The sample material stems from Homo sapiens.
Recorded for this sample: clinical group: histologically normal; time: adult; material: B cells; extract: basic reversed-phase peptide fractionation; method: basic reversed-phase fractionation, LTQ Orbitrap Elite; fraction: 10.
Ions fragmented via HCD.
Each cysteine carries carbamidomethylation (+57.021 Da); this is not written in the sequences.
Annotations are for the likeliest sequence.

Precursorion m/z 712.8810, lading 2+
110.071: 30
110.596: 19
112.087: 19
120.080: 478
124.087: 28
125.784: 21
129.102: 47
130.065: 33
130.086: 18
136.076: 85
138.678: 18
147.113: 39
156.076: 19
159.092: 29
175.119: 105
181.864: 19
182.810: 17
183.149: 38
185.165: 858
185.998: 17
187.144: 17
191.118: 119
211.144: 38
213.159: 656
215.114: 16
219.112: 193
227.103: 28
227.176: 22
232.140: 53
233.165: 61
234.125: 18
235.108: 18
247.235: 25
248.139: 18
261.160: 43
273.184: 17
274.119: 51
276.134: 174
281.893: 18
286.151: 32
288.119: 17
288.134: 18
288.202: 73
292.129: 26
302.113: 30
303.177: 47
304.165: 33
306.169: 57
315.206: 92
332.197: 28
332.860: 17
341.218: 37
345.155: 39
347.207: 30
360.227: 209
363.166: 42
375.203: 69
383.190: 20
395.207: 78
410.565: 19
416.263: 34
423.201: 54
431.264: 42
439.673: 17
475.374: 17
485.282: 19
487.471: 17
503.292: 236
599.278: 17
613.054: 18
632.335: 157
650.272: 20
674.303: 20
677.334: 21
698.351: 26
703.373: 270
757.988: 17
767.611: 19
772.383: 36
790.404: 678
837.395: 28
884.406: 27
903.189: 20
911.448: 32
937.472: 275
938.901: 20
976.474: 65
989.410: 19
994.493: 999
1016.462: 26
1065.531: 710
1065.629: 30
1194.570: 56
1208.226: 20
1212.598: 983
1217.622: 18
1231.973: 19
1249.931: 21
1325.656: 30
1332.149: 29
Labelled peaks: [(175.119, "y1+ +R"), (232.140, "y2+ +G"), (303.177, "y3+ +A"), (416.263, "y4+ +L"), (503.292, "y5+ +S"), (632.335, "y6+ +E"), (703.373, "y7+ +A"), (790.404, "y8+ +S"), (937.472, "y9+ +F"), (994.493, "y10+ +G"), (1065.531, "y11+ +A"), (1212.598, "y12+ +F"), (213.159, "b2+ +VI"), (360.227, "b3+ +F"), (431.264, "b4+ +A"), (215.114, "y2-NH3+"), (286.151, "y3-NH3+"), (485.282, "y5-H2O+"), (976.474, "y10-H2O+"), (185.165, "a2+"), (191.118, "int. FA-CO"), (219.112, "int. FA"), (233.165, "int. IF-CO"), (235.108, "int. FS"), (261.160, "int. IF"), (274.119, "int. GFS-H2O"), (276.134, "int. FAG"), (288.119, "int. SAE"), (292.129, "int. GFS"), (332.197, "int. IFA"), (363.166, "int. AGFS"), (423.201, "int. FAGF"), (112.087, "imm(R-NH3)"), (120.080, "imm(F)")]
Suggested sequence: VIFAGFSAESLAGR [very strong, 99%]
Modifications: none | Formula: C65H101N17O19 | Calculated monoisotopic mass: 1423.7460 Da | Precursor error: +1.0 ppm | Explained intensity: 80% | Taxon: Homo sapiens | Neutral mass: 1423.747 Da